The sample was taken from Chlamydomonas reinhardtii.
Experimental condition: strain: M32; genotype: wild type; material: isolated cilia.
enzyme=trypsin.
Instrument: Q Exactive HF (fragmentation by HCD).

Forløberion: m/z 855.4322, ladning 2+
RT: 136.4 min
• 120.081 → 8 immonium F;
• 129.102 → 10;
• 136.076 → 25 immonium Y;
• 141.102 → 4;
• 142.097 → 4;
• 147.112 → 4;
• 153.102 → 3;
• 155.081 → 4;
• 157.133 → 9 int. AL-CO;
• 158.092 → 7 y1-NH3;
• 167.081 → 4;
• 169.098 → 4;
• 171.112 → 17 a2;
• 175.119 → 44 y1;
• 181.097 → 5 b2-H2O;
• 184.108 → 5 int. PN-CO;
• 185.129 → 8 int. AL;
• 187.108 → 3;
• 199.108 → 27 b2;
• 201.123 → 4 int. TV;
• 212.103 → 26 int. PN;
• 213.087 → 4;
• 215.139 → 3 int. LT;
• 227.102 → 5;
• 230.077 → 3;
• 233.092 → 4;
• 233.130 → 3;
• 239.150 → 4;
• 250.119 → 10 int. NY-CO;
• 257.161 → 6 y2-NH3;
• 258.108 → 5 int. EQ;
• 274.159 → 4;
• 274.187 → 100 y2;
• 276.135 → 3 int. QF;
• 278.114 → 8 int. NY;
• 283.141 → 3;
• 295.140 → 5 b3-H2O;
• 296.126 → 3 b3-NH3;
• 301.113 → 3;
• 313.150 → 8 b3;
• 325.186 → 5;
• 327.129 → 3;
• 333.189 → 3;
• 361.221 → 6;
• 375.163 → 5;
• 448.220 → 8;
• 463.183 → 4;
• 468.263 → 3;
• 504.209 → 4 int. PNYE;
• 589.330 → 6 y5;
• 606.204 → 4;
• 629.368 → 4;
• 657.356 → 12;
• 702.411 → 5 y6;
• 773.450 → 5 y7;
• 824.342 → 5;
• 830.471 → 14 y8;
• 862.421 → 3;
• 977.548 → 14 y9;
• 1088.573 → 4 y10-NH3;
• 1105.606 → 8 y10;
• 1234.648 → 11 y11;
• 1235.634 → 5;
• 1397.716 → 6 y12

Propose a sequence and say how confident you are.
- TPNYEQFGALTVDVR	0.99

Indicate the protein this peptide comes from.
Dynein alpha chain, flagellar outer arm (ODA11, Q39610), residues 393 to 407 (shared; other genes: 1).